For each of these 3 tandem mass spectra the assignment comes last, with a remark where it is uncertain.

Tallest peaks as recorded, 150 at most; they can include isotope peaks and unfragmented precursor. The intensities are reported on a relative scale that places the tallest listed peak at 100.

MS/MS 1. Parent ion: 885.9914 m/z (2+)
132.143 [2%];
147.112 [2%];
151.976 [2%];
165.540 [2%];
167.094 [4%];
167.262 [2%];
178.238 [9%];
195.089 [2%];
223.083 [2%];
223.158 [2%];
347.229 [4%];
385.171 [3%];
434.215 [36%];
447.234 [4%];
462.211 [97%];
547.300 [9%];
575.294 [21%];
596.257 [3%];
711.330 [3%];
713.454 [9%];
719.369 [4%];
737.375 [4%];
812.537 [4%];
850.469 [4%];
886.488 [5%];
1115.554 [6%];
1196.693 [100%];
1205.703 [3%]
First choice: VN(-17.03)AGHIPATDVGPVISIK
How sure: 35%
Other contenders: other, 65%
Neutral mass: 1769.968 Da
Peaks accounted for:
* 147.11 = y1
* 347.23 = y3
* 713.45 = y7
* 812.54 = y8
* 1196.69 = y12
* 462.21 = b5
* 575.29 = b6
* 1115.55 = b12
* 434.22 = a5
* 547.30 = a6
* 167.09 = int GH-CO
* 195.09 = int GH
* 385.17 = int PATD

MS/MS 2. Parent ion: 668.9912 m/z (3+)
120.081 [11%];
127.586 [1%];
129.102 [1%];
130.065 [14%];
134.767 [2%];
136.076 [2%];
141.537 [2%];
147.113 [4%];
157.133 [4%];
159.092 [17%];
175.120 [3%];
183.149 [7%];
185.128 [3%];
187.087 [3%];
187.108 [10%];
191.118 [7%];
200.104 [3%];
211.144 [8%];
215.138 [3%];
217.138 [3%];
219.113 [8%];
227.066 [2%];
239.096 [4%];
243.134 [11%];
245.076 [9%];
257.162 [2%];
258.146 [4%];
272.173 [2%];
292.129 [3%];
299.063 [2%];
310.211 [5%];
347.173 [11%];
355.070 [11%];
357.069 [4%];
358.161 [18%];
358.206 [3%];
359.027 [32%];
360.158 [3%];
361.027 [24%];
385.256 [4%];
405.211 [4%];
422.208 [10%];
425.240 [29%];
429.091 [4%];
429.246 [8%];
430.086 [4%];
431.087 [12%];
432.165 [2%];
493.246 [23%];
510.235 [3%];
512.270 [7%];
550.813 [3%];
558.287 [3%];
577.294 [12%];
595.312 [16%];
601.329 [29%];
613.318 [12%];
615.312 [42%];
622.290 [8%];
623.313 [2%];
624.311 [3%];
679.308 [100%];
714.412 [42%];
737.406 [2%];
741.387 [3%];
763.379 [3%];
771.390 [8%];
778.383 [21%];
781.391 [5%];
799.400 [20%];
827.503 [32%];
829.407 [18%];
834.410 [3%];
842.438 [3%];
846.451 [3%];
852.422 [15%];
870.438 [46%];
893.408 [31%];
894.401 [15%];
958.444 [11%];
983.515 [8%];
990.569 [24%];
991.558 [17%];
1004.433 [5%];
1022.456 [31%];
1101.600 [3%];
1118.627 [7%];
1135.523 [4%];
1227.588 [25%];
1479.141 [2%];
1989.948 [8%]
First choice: PLVDSTWALEDVGEAM(+15.99)QK
How sure: 99%
Calculated monoisotopic mass: 2003.9510 Da
Neutral mass: 2003.952 Da
Order taken from the database: P1-L2, M16-Q17
Peaks accounted for:
* 147.11 = y1
* 422.21 = y3
* 493.25 = y4
* 622.29 = y5
* 679.31 = y6
* 778.38 = y7
* 893.41 = y8
* 1022.46 = y9
* 1135.52 = y10
* 211.14 = b2
* 310.21 = b3
* 425.24 = b4
* 512.27 = b5
* 613.32 = b6
* 799.40 = b7
* 870.44 = b8
* 983.52 = b9
* 1227.59 = b11
* 129.10 = y1-H2O
* 257.16 = y2-H2O
* 258.15 = y2-NH3
* 358.21 = y3-CH4SO
* 429.25 = y4-CH4SO
* 558.29 = y5-CH4SO
* 615.31 = y6-CH4SO
* 829.41 = y8-CH4SO
* 958.44 = y9-CH4SO
* 1004.43 = y9-H2O
* 595.31 = b6-H2O
* 781.39 = b7-H2O
* 852.42 = b8-H2O
* 183.15 = a2
* 842.44 = a8
* 157.13 = int AL-CO
* 185.13 = int AL
* 215.14 = int LE-CO
* 227.07 = int ED-H2O
* 243.13 = int LE
* 245.08 = int ED
* 358.16 = int LED
* 159.09 = imm W

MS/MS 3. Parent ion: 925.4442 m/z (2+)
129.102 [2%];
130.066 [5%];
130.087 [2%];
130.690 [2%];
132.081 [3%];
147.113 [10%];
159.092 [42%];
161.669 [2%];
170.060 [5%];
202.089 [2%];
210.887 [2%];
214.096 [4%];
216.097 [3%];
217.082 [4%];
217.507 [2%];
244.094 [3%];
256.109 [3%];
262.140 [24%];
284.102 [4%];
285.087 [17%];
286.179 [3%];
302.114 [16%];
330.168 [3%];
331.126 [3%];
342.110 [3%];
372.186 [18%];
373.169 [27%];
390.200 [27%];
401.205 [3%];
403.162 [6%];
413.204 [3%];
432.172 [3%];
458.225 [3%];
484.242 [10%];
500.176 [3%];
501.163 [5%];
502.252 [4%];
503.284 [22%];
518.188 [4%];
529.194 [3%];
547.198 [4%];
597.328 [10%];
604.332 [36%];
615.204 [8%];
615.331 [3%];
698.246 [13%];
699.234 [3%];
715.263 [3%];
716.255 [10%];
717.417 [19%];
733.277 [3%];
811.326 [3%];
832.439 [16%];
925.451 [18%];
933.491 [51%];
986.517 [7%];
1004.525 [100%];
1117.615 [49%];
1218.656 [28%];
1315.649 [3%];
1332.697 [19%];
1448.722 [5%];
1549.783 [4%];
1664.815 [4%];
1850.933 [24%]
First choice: WN(+0.98)TDNTLATDITIQDK
How sure: 99%
Calculated monoisotopic mass: 1848.8741 Da
Neutral mass: 1848.874 Da
Order taken from the database: W1-N2
Peaks accounted for:
* 147.11 = y1
* 262.14 = y2
* 390.20 = y3
* 503.28 = y4
* 604.33 = y5
* 717.42 = y6
* 832.44 = y7
* 933.49 = y8
* 1004.53 = y9
* 1117.62 = y10
* 1218.66 = y11
* 1332.70 = y12
* 302.11 = b2
* 403.16 = b3
* 518.19 = b4
* 733.28 = b6
* 129.10 = y1-H2O
* 130.09 = y1-NH3
* 372.19 = y3-H2O
* 373.17 = y3-NH3
* 986.52 = y9-H2O
* 284.10 = b2-H2O
* 285.09 = b2-NH3
* 500.18 = b4-H2O
* 501.16 = b4-NH3
* 615.20 = b5-NH3
* 715.26 = b6-H2O
* 716.26 = b6-NH3
* 925.45 = p^2
* 216.10 = int NT
* 217.08 = int N(+0.98)T
* 244.09 = int QD
* 286.18 = int TLA
* 330.17 = int TDI
* 331.13 = int TDN
* 401.21 = int LATD
* 432.17 = int TDNT
* 458.23 = int TIQD
* 159.09 = imm W

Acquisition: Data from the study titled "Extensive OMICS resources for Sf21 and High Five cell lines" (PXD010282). The study covers Spodoptera frugiperda and Trichoplusia ni. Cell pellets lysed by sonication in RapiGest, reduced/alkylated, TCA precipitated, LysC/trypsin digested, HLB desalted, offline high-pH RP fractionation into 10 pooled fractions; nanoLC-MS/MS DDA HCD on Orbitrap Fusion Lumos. Enzyme: trypsin. Processing: isotope clusters collapsed and converted to charge 1; other peaks left as measured.